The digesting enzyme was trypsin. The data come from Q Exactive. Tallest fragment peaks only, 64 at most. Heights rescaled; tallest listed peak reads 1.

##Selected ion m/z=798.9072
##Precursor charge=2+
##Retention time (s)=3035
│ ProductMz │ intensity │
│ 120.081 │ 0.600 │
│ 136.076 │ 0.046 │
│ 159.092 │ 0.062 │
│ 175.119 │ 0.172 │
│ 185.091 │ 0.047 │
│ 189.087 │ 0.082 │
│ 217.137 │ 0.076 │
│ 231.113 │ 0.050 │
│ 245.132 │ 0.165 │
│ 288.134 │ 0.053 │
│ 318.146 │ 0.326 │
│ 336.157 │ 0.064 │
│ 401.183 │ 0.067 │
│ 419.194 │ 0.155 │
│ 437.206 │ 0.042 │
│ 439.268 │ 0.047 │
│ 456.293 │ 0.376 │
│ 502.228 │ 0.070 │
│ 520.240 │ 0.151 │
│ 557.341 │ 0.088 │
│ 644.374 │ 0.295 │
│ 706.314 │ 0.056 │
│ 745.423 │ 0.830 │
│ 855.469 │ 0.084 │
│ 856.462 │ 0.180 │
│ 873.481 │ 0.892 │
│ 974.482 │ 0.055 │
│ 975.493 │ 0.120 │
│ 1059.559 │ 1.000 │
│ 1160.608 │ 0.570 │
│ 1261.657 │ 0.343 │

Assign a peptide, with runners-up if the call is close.
TSFTTWQTSTPIAR [0.99]

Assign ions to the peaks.
120.081 [immonium F]; 159.092 [immonium W]; 175.119 [y1]; 189.087 [b2]; 288.134 [internal TW]; 318.146 [b3-H2O]; 336.157 [b3]; 419.194 [b4-H2O]; 437.206 [b4]; 439.268 [y4-NH3]; 456.293 [y4]; 520.240 [b5-H2O]; 557.341 [y5]; 644.374 [y6]; 706.314 [b6-H2O]; 745.423 [y7]; 855.469 [y8-H2O]; 873.481 [y8]; 1059.559 [y9]; 1160.608 [y10]; 1261.657 [y11]

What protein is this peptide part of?
Leu/Ile/Val-binding protein homolog 6 (BruAb2_0578, Q578E0), residues 137 to 150.

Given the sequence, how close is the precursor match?
Referenced to the computed m/z of 798.9045, the error is +3.4 ppm.

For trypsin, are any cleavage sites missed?
The peptide contains none.